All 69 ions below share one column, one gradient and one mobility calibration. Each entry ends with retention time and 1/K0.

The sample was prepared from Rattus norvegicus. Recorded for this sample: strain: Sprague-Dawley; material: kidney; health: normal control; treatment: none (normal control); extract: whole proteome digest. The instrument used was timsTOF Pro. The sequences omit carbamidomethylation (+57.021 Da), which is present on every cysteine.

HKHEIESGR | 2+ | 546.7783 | 4.2 min | 0.868
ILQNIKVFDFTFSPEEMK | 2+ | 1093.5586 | 81.0 min | 1.266
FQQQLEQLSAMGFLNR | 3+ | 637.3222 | 77.2 min | 0.942
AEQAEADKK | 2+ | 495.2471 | 4.1 min | 0.831
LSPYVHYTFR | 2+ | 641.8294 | 38.1 min | 0.968
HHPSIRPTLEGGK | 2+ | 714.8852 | 8.6 min | 1.023
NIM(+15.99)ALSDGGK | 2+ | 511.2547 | 16.0 min | 0.854
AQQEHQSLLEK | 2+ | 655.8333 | 10.3 min | 1.002
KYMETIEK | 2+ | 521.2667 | 11.2 min | 0.888
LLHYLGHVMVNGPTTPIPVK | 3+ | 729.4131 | 55.3 min | 0.975
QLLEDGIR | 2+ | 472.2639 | 30.7 min | 0.890
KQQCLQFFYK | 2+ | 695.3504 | 38.9 min | 0.995
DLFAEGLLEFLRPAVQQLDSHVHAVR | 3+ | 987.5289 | 83.8 min | 1.096
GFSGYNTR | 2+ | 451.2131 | 13.1 min | 0.820
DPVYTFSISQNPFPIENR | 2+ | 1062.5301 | 78.3 min | 1.226
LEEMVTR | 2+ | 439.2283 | 16.3 min | 0.813
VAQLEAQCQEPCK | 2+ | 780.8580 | 15.4 min | 1.048
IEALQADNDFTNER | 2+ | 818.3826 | 37.6 min | 1.065
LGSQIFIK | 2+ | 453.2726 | 40.0 min | 0.820
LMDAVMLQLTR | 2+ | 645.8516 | 71.1 min | 0.966
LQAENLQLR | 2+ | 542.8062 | 31.4 min | 0.902
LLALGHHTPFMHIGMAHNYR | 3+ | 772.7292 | 42.6 min | 1.033
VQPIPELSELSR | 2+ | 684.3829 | 60.1 min | 0.993
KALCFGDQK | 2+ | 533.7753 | 13.0 min | 0.920
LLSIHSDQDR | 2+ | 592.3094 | 16.4 min | 0.944
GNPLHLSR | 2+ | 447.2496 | 15.2 min | 0.828
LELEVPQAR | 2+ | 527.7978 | 42.1 min | 0.863
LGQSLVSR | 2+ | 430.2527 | 17.8 min | 0.802
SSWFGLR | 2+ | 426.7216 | 52.5 min | 0.783
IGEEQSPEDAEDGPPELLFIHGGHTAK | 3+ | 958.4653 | 55.7 min | 1.176
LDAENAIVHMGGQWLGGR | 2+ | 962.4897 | 71.0 min | 1.206
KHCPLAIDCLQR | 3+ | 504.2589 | 24.8 min | 0.804
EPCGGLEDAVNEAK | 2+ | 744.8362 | 30.1 min | 1.055
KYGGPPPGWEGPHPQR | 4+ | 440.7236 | 19.7 min | 0.789
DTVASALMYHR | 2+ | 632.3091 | 37.1 min | 0.992
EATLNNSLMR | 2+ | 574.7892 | 29.1 min | 0.918
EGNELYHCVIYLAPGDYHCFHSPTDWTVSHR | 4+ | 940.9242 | 64.9 min | 1.124
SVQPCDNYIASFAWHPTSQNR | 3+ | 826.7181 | 60.2 min | 1.067
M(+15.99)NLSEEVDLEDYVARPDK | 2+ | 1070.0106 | 55.7 min | 1.223
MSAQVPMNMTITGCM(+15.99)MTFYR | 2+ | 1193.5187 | 74.4 min | 1.295
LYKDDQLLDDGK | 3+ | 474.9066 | 25.3 min | 0.814
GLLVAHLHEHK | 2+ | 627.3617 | 13.0 min | 0.996
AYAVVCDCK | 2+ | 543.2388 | 15.8 min | 0.892
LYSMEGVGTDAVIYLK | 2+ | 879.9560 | 72.6 min | 1.153
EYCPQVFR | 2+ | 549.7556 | 31.5 min | 0.892
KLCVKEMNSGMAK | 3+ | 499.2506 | 12.6 min | 0.833
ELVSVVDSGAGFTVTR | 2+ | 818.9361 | 60.3 min | 1.097
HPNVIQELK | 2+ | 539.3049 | 22.0 min | 0.917
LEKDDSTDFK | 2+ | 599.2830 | 9.3 min | 0.942
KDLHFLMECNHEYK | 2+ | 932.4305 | 27.3 min | 1.164
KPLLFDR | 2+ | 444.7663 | 25.2 min | 0.833
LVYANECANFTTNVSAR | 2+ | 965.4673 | 43.9 min | 1.182
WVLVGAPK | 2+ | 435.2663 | 46.3 min | 0.803
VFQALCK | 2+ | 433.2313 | 23.0 min | 0.805
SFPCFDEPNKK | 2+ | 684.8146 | 30.2 min | 0.995
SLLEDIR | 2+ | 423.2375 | 43.1 min | 0.807
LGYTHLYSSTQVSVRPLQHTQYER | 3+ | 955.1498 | 38.8 min | 1.147
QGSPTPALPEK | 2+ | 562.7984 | 20.1 min | 0.903
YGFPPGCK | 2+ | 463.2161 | 23.7 min | 0.821
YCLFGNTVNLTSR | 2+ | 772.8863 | 62.9 min | 1.073
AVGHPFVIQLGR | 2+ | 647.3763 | 47.9 min | 0.982
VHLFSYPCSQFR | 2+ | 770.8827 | 47.9 min | 1.063
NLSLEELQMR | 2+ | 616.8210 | 55.1 min | 0.956
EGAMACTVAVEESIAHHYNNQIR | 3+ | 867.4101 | 53.2 min | 1.069
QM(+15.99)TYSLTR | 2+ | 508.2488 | 16.7 min | 0.891
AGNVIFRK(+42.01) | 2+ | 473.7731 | 39.9 min | 0.847
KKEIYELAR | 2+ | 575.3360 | 13.8 min | 0.917
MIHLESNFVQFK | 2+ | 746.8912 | 57.4 min | 1.079
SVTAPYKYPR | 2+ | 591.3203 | 17.6 min | 0.959